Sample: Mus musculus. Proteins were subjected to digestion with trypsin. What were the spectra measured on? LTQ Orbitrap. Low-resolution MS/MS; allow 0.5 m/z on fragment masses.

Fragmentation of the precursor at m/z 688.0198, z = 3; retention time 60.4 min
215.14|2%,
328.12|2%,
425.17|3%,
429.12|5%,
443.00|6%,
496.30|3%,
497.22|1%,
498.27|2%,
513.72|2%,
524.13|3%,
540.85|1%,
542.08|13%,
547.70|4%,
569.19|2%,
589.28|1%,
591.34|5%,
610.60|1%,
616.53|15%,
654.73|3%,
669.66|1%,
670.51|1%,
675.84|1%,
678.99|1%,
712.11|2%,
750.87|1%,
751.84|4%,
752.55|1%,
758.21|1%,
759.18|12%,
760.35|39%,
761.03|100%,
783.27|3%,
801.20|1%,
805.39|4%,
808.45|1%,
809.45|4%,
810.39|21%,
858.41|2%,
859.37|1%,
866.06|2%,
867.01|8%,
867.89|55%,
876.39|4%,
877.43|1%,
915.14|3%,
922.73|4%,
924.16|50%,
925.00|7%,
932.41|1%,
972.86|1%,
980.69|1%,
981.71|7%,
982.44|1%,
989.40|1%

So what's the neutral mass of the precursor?
2061.038 Da = 3 × (m/z − 1.00728).

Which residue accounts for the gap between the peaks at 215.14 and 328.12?
The gap amounts to 112.98; the matching residue is leucine or isoleucine (L/I) at residue mass 113.08.

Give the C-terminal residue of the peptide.
It is lysine (K).

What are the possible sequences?
VDIDVPDVDVHGPDWHLK[Label:13C(6)] - very strong, 99%

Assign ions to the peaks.
858.41 y7, 547.70 y9++, 761.03 y13++, 810.39 y14++, 867.89 y15++, 924.16 y16++, 215.14 b2, 328.12 b3, 542.08 b5, 751.84 y13-H2O++, 425.17 b4-H2O, 859.37 y7 13C